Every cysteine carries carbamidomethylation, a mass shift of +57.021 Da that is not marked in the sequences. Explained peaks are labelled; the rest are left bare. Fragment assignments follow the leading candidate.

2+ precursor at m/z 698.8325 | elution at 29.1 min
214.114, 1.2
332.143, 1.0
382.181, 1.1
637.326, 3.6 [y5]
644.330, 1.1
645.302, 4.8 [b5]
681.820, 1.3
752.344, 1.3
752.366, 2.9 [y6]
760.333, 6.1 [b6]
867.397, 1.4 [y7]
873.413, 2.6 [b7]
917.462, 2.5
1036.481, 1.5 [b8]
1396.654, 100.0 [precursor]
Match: MRELDDLYQ[Deamidated]GR, probability 95%
Mass error: +3.7 ppm; Explained intensity: 93%; Backbone bonds with an ion: 5 of 10; From protein: Alanine dehydrogenase (CCNA_03689, A0A0H3CC84); Location: 204-214; Observed mass: 1395.650 Da

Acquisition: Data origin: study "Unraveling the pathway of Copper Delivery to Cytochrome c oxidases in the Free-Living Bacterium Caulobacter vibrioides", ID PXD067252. Biological source: Caulobacter vibrioides NA1000. Conditions of this sample: strain: NA1000; material: whole cells. Cleaved with trypsin. Which instrument? timsTOF Pro.